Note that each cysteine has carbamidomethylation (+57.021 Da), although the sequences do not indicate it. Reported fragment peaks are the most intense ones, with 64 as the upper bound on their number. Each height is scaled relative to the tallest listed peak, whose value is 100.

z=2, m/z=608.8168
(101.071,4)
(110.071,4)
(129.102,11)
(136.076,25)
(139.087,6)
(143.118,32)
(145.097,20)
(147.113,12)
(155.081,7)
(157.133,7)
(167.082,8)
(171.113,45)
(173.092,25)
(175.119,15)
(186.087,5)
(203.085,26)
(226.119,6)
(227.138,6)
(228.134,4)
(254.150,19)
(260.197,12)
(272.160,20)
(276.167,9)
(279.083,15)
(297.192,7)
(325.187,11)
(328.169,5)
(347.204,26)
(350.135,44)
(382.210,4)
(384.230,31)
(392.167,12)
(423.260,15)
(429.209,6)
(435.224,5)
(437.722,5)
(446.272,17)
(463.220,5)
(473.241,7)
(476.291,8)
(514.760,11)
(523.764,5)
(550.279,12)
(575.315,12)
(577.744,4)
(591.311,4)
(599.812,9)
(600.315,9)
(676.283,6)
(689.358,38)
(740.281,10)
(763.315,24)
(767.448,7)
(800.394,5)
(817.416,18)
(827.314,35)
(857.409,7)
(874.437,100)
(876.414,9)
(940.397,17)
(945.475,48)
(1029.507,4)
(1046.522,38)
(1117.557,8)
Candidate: VATAGQNEVATR
Estimated probability: 99%
Other possibilities: none found
Error: -1.4 ppm
Cleavages seen: 11 of 11
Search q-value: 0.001
Observed mass: 1215.619 Da
Residues whose order the peaks leave open: none
Peak assignments: 175.119: y1 | 276.167: y2 | 347.204: y3 | 446.272: y4 | 575.315: y5 | 689.358: y6 | 817.416: y7 | 874.437: y8 | 437.722: y8^2 | 945.475: y9 | 473.241: y9^2 | 1046.522: y10 | 523.764: y10^2 | 1117.557: y11 | 171.113: b2 | 272.160: b3 | 800.394: y7-NH3 | 857.409: y8-NH3 | 429.209: y8-NH3^2 | 514.760: y10-H2O^2 | 550.279: y11-H2O^2 | 254.150: b3-H2O | 325.187: b4-H2O | 382.210: b5-H2O | 143.118: a2 | 599.812: parent-H2O^2 | 145.097: AT-CO internal | 155.081: AT-H2O internal | 173.092: AT internal | 186.087: GQ internal | 101.071: imm(Q) | 600.315: parent-H2O^2 13C

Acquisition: Enzyme used for proteolysis: trypsin. Fragmentation by HCD; spectra measured on Orbitrap Exploris 480.